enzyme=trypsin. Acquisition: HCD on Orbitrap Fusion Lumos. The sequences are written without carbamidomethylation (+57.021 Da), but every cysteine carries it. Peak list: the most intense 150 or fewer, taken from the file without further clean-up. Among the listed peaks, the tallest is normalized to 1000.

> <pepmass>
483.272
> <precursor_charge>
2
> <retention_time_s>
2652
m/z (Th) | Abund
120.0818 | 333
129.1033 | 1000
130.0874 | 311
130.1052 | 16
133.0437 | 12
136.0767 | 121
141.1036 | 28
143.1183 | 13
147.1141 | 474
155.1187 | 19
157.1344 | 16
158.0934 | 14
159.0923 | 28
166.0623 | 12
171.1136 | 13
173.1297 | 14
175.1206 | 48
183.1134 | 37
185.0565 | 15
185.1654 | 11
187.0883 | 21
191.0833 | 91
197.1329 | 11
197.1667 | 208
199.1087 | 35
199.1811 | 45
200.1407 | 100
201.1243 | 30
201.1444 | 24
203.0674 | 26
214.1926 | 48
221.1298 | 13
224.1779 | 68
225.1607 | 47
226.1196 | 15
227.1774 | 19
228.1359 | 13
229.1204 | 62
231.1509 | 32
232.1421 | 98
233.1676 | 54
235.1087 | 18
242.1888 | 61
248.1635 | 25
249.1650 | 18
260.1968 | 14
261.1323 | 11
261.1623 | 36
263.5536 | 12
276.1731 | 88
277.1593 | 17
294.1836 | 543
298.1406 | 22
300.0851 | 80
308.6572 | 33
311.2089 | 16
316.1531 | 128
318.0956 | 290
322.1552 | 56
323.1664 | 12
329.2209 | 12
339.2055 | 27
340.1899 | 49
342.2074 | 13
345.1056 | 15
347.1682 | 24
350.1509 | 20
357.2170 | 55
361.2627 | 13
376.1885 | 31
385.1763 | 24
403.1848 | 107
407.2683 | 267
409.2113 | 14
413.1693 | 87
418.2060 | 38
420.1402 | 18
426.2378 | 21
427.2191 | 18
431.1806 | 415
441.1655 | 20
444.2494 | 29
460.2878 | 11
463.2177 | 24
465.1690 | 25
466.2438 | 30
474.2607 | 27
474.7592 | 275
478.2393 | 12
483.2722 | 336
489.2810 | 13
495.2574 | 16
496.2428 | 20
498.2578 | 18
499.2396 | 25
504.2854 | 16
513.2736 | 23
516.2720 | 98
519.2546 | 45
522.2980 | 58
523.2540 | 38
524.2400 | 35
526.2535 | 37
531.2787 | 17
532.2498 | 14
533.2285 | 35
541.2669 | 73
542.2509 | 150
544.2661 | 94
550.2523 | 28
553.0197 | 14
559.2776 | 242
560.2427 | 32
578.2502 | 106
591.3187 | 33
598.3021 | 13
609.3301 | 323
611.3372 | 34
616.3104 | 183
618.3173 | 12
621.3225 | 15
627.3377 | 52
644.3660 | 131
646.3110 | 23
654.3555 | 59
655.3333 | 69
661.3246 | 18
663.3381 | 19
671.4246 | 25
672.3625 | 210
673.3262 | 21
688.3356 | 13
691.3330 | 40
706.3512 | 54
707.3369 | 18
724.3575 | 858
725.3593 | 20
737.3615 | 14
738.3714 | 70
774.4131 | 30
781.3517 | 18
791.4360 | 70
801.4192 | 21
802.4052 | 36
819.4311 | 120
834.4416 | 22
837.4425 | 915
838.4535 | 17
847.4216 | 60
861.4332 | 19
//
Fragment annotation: 147.1141: y1, 294.1836: y2, 407.2683: y3, 522.2980: y4, 609.3301: y5, 724.3575: y6, 837.4425: y7, 242.1888: b2, 357.2170: b3, 444.2494: b4, 559.2776: b5, 672.3625: b6, 819.4311: b7, 129.1033: y1-H2O, 130.0874: y1-NH3, 276.1731: y2-H2O, 277.1593: y2-NH3, 504.2854: y4-H2O, 591.3187: y5-H2O, 706.3512: y6-H2O, 707.3369: y6-NH3, 224.1779: b2-H2O, 225.1607: b2-NH3, 339.2055: b3-H2O, 340.1899: b3-NH3, 426.2378: b4-H2O, 427.2191: b4-NH3, 541.2669: b5-H2O, 542.2509: b5-NH3, 654.3555: b6-H2O, 655.3333: b6-NH3, 801.4192: b7-H2O, 802.4052: b7-NH3, 214.1926: a2, 329.2209: a3, 531.2787: a5, 644.3660: a6, 791.4360: a7, 474.7592: precursor-NH3²⁺, 483.2722: precursor²⁺, 185.0565: int DS-H2O, 201.1243: int LD-CO, 203.0674: int DS, 229.1204: int LD, 233.1676: int LF-CO, 261.1623: int LF, 298.1406: int LDS-H2O, 300.0851: int DSD-H2O, 316.1531: int LDS, 318.0956: int DSD, 376.1885: int DLF, 431.1806: int LDSD, 120.0818: Imm-F, 130.1052: y1-H2O 13C, 725.3593: y6 13C, 838.4535: y7 13C
Peptide matches:
* KLDSDLFK	0.99
Calculated mass: 964.5229 Da; Bonds covered: 7 of 7; Precursor neutral mass: 964.529 Da